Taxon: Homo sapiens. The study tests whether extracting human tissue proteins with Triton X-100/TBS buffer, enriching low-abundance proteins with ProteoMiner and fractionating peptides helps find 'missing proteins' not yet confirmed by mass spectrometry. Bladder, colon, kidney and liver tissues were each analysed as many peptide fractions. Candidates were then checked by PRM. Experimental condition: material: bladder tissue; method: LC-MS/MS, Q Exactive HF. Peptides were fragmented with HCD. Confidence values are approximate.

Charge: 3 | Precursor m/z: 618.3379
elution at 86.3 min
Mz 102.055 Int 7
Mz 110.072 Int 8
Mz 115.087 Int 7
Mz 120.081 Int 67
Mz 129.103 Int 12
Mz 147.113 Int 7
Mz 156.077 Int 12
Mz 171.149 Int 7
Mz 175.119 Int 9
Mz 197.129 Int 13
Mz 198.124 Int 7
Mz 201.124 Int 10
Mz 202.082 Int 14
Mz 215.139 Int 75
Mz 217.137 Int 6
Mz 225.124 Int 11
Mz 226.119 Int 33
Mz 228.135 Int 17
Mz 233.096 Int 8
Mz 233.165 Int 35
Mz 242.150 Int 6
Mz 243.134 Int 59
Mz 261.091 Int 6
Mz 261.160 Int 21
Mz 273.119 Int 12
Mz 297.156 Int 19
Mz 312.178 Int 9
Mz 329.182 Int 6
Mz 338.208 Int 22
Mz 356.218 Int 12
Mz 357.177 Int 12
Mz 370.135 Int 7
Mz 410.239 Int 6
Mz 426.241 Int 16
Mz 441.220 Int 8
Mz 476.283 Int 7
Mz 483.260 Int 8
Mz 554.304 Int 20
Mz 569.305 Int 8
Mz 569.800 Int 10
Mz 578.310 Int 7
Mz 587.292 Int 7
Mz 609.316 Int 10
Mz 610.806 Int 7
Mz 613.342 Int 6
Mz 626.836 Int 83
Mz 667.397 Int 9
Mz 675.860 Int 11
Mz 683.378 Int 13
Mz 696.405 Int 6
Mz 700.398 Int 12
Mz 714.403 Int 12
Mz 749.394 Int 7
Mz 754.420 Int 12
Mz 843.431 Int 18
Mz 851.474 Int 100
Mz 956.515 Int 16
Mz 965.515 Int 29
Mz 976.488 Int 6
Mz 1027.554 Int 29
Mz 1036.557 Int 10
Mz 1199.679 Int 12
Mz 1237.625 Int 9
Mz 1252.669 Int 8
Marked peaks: y1 +H = 156.077 | y2 +R = 312.178 | y3 +E = 441.220 | y4 +L = 554.304 | y6 +SL = 754.420 | y7 +P = 851.474 | y7++ = 426.241 | y8 +N = 965.515 | y8++ = 483.260 | y9 +A = 1036.557 | y11 +SN = 1237.625 | y12++ +L = 675.860 | y13++ +F = 749.394 | b2 +EL = 243.134 | b3 +L = 356.218 | y11-NH3++ = 610.806 | b2-H2O = 225.124 | b3-H2O = 338.208 | a1 = 102.055 | a2 = 215.139 | LS internal = 201.124 | SN internal = 202.082 | LF-CO internal = 233.165 | LF internal = 261.160 | SNA internal = 273.119 | PSLLER internal = 696.405 | immonium H = 110.072 | immonium F = 120.081
Proposed peptide: ELLFLSNANPSLLERH
ID confidence: 99%
Mods: none
Monoisotopic mass: 1851.9843 Da
Mass error: +4.1 ppm
Matched intensity: 57%
Backbone bonds with an ion: 12 of 15
Residues the ladder does not order: E1-L2, S6-N7, S11-L12
Probably mixed in: GGLEMLPQALETHLTSR (3+), giving y1 = 175.119 | b3 = 228.135 | b4 = 357.177 | y4 = 476.283 | y5 = 613.342 | y7 = 843.431 | y8 = 956.515 | y9 = 1027.554 | y11 = 1252.669